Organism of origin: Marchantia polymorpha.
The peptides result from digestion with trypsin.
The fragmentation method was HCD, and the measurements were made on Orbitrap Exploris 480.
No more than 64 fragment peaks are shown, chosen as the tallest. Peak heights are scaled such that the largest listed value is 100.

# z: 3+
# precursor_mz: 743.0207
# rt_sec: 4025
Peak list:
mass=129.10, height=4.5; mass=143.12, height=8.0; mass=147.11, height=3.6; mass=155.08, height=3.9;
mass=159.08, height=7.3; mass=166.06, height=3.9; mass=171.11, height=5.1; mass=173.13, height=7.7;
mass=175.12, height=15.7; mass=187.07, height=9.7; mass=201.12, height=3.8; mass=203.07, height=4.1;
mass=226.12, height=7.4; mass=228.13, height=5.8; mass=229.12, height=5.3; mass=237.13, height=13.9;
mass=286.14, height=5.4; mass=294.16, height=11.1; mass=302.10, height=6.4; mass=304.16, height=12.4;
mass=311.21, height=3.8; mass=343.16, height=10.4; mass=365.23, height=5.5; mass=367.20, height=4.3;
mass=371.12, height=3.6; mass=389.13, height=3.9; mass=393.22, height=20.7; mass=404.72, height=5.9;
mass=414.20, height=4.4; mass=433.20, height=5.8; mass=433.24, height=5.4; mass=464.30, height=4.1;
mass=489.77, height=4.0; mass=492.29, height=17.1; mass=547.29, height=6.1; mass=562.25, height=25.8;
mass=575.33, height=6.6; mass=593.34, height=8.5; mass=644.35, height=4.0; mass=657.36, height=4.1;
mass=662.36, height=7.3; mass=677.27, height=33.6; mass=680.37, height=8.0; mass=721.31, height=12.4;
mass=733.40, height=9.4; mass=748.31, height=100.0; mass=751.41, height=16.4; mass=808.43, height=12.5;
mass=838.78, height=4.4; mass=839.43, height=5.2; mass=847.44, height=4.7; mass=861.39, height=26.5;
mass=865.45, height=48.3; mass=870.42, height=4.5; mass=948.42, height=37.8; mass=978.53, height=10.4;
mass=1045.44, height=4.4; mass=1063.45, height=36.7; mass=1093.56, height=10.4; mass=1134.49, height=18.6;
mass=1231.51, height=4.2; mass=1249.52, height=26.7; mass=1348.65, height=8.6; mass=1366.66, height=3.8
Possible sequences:
1) VHGVVTSAGGLDADSIADEEER (confidence 0.98)
Modified residues: none
Error: +0.1 ppm
Share of listed intensity explained: 90%
Neutral mass: 2226.040 Da
Peptide ends: one end was not made by the enzyme
Fragment matches: y1 (175.12), y2 (304.16), y3 (433.20), y4 (562.25), y5 (677.27), y6 (748.31), y7 (861.39), y8 (948.42), y9 (1063.45), y10 (1134.49), y11 (1249.52), b2 (237.13), b3 (294.16), b4 (393.22), b5 (492.29), b6 (593.34), b7 (680.37), b8 (751.41), b9 (808.43), b9 2+ (404.72), b10 (865.45), b11 (978.53), b11 2+ (489.77), b12 (1093.56), b12 2+ (547.29), b15 (1366.66), y9-H2O (1045.44), y11-H2O (1231.51), b6-H2O (575.33), b7-H2O (662.36), b8-H2O (733.40), b8-H2O 2+ (367.20), b10-H2O (847.44), b15-H2O (1348.65), a4 (365.23), a5 (464.30), int. GL-CO (143.12), int. SA (159.08), int. GL (171.11), int. VT-CO (173.13), int. DA (187.07), int. VT (201.12), int. DS (203.07), int. GGL (228.13), int. LD (229.12), int. GLD (286.14), int. DAD (302.10), int. GGLD (343.16), int. DADS (389.13)